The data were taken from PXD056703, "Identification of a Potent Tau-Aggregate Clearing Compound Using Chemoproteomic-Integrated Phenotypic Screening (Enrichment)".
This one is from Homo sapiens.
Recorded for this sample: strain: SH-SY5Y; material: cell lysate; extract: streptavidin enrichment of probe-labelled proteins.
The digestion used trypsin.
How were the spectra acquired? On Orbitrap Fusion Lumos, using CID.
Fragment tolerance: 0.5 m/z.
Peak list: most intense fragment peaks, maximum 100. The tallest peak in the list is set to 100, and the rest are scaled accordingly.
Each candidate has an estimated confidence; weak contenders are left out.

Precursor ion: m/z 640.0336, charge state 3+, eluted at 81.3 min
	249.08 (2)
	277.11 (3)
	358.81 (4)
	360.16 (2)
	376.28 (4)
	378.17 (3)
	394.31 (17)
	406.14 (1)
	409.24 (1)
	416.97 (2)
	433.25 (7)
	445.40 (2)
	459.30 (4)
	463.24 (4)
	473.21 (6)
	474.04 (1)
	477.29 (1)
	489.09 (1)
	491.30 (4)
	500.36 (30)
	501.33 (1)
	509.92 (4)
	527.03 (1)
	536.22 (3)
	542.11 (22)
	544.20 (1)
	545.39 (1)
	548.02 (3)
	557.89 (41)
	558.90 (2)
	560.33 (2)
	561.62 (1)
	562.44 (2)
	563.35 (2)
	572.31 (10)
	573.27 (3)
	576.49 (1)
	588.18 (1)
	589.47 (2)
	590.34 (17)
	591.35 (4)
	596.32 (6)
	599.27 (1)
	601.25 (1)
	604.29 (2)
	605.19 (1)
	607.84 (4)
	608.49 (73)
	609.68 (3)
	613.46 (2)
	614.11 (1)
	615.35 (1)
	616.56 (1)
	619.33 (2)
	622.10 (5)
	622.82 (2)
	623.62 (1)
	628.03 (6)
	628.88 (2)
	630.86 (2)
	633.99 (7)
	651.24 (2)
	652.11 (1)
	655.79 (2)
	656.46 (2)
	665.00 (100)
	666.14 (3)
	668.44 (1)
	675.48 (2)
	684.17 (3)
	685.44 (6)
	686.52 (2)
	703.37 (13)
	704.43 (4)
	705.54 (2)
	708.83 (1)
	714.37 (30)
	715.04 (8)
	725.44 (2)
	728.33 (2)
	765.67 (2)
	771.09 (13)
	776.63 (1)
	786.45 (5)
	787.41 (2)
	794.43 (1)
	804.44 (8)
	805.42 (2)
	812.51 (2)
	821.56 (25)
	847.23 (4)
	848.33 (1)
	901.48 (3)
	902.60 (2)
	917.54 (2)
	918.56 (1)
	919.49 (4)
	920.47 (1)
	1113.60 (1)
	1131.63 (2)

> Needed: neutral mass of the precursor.
M = (m/z − 1.00728) × 3 = 1917.079 Da.

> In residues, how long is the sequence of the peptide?
Peptide length = 15 residues.

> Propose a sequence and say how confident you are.
LYTLVLTDPDAPSRK[TMT6plex], probability 98%

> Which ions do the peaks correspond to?
376.28: y1
500.36: y7(2+)
557.89: y8(2+)
608.49: y9(2+)
665.00: y10(2+)
714.37: y11(2+)
771.09: y12(2+)
821.56: y13(2+)
277.11: b2
378.17: b3
491.30: b4
590.34: b5
703.37: b6
804.44: b7
919.49: b8
542.11: y13-H2O(3+)
360.16: b3-H2O
473.21: b4-H2O
572.31: b5-H2O
786.45: b7-H2O
901.48: b8-H2O
474.04: b4-H2O isotope
573.27: b5-H2O isotope
591.35: b5 isotope
704.43: b6 isotope
805.42: b7 isotope
902.60: b8-H2O isotope
920.47: b8 isotope

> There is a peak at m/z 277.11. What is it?
m/z 277.11, ion b2, the first 2 residues (LY), charge 1+.

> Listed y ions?
y1, y7, y8, y9, y10, y11, y12 and y13.

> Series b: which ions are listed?
b2, b3, b4, b5, b6, b7 and b8.